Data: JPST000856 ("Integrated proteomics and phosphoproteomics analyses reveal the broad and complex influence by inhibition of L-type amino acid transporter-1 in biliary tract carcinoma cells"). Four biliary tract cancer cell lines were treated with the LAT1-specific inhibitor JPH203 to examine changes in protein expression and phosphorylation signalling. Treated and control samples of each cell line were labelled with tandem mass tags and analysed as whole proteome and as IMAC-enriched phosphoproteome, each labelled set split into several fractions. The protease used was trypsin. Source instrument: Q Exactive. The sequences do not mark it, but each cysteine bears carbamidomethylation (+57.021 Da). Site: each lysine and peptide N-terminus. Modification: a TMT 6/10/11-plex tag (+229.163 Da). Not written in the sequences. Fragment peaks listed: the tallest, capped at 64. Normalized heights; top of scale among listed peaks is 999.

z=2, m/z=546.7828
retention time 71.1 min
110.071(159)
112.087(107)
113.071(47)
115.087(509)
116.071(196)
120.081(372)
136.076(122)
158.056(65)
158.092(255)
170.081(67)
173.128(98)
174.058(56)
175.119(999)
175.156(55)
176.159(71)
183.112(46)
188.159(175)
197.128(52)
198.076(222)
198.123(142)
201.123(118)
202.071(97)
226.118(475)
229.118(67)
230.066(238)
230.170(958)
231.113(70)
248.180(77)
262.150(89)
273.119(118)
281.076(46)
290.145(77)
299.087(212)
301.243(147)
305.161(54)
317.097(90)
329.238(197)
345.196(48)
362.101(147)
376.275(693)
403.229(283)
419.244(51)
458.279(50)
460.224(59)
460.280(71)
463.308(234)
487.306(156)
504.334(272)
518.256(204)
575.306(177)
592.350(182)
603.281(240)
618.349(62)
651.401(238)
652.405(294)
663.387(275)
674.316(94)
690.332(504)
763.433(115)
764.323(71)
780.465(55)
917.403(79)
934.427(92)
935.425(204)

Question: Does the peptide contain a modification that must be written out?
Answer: The answer is no.

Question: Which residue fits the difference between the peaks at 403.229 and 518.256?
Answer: A gap of 115.027 fits aspartate (D), residue mass 115.027.

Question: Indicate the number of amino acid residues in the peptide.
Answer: A total of 7 residues.

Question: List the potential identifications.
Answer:
1. VMDDLDR: 99%

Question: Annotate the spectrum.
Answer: 112.087 -> R-NH3 immonium; 158.092 -> y1-NH3; 175.119 -> y1; 230.170 -> tag ion; 273.119 -> y2-NH3; 290.145 -> y2; 301.243 -> a1; 329.238 -> b1; 362.101 -> internal-MDD; 403.229 -> y3; 460.280 -> b2; 518.256 -> y4; 575.306 -> b3; 690.332 -> b4; 764.323 -> y6

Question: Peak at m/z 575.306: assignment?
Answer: The ion at m/z 575.306 is b3, corresponding to the first 3 residues (VMD), charge 1+.

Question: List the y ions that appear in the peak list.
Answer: y1, y2, y3, y4 and y6.

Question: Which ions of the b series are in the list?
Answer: b1, b2, b3 and b4.

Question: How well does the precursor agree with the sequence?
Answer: From the calculated m/z, 546.7815, an error of +2.4 ppm follows.